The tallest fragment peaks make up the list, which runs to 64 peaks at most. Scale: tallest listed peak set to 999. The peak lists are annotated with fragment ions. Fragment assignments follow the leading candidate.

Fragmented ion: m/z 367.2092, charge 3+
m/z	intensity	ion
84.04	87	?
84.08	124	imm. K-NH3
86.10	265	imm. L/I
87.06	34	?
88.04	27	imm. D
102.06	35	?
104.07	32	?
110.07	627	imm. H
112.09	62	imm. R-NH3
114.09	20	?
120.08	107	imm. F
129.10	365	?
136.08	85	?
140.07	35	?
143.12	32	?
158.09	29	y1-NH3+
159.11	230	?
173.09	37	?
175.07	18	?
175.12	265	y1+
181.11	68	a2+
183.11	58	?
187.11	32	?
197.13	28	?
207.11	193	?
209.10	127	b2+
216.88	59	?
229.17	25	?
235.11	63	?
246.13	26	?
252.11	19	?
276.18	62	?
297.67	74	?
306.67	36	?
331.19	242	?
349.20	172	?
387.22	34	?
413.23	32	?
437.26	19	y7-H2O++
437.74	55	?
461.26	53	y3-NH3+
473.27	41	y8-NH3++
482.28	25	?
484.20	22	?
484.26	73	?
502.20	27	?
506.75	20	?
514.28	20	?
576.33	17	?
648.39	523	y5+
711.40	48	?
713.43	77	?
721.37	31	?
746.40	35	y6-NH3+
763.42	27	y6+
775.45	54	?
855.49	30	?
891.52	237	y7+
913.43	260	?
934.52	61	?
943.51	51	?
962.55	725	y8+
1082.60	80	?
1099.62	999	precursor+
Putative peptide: HAKDGIFRR
Conf.: very high
Mods: none | Elemental formula: C48H78N18O12 | Theoretical neutral mass: 1098.6047 Da | Explained intensity: 58% | Bonds covered: 5 of 8 | Organism: Homo sapiens | Stretches of unproven order: G5-R8

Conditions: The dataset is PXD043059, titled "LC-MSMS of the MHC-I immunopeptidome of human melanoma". The analysed material came from Homo sapiens. The sample: extract: MHC class I immunoprecipitated peptides. Peptides analyzed as is, no protease digest. The peptides were measured on orbitrap.